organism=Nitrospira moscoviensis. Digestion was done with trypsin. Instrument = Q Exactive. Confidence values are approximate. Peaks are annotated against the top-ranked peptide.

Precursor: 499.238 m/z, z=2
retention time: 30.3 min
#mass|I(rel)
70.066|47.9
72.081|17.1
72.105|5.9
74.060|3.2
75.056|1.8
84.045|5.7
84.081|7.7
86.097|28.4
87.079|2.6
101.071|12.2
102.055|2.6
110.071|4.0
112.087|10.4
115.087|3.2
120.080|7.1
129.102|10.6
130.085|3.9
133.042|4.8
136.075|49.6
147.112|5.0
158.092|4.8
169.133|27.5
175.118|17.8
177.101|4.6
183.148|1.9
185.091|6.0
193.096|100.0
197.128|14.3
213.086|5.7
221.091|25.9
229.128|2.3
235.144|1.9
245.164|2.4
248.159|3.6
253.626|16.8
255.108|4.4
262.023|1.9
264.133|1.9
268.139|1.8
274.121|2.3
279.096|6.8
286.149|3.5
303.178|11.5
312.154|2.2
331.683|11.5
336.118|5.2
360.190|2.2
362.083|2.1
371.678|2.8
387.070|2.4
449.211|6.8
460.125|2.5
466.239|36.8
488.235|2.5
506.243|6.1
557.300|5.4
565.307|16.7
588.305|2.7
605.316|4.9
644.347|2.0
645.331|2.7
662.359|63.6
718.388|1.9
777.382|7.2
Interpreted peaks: 70.066 P immonium | 72.081 V immonium | 112.087 R-NH3 immonium | 136.075 Y immonium | 158.092 y1-NH3 | 169.133 internal PV-CO | 175.118 y1 | 185.091 internal DP-CO | 193.096 a2 | 197.128 internal PV | 213.086 internal DP | 221.091 b2 | 229.128 y2-NH3 | 279.096 internal YD | 286.149 y3-NH3 | 303.178 y3 | 312.154 internal DPV | 331.683 y6++ | 336.118 b3 | 360.190 internal PVY | 449.211 y4-NH3 | 466.239 y4 | 565.307 y5 | 645.331 y6-NH3 | 662.359 y6 | 777.382 y7
Best hit: GYDPVYGAR 99%
Modified residues: none
Molecular formula: C45H64N12O14
Cleavages seen: 6 of 8
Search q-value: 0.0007
Protein match: Chaperone protein ClpB (clpB, A0A0K2GCG7)
Order taken from the database: G1-Y2, G7-A8